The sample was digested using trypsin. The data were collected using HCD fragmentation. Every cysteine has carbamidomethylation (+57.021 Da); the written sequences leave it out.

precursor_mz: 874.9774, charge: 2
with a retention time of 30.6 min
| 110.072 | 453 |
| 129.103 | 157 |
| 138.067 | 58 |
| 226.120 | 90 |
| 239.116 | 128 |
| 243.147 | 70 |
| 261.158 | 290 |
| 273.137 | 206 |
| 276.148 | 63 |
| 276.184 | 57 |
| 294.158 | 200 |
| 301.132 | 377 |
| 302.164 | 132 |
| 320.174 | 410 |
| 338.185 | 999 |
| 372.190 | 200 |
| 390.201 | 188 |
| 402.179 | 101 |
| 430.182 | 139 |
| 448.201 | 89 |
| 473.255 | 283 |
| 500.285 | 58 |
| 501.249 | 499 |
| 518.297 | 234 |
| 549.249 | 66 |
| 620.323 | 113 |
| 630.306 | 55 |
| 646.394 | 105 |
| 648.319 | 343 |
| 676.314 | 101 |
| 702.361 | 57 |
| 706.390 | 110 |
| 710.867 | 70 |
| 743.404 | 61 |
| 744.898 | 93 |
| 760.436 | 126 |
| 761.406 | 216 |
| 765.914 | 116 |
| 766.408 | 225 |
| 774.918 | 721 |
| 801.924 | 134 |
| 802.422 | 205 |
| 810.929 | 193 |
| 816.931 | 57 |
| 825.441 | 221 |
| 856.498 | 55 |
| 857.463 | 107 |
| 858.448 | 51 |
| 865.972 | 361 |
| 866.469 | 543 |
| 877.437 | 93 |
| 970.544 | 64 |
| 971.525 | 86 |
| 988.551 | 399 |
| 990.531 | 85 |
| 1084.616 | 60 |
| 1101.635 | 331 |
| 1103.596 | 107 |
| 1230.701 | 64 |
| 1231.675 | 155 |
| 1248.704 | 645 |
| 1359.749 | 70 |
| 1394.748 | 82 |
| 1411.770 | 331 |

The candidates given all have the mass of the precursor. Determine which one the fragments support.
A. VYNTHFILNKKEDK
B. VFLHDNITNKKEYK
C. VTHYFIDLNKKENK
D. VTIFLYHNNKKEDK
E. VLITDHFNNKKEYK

C.

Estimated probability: 99%
Peak labels:
- H immonium, 110.072
- y1-H2O, 129.103
- int TH, 239.116
- y2-H2O, 243.147
- y2, 261.158
- int HY-CO, 273.137
- int HY, 301.132
- b3-H2O, 320.174
- b3, 338.185
- y3-H2O, 372.190
- y3, 390.201
- int THY, 402.179
- int HYF, 448.201
- a4, 473.255
- y4-H2O, 500.285
- b4, 501.249
- y4, 518.297
- int THYF, 549.249
- a5, 620.323
- b5-H2O, 630.306
- y5, 646.394
- b5, 648.319
- y11²⁺, 706.390
- y6-NH3, 743.404
- b12²⁺, 744.898
- y6, 760.436
- b6, 761.406
- y12-H2O²⁺, 765.914
- y12-NH3²⁺, 766.408
- y12²⁺, 774.918
- b13²⁺, 801.924
- b13²⁺ iso1, 802.422
- y13-NH3²⁺, 816.931
- y13²⁺, 825.441
- y7-NH3, 856.498
- precursor-H2O²⁺, 865.972
- precursor-NH3²⁺, 866.469
- y8-H2O, 970.544
- y8-NH3, 971.525
- y8, 988.551
- y9-NH3, 1084.616
- y9, 1101.635
- y10-H2O, 1230.701
- y10-NH3, 1231.675
- y10, 1248.704
- b11, 1359.749
- y11-NH3, 1394.748
- y11, 1411.770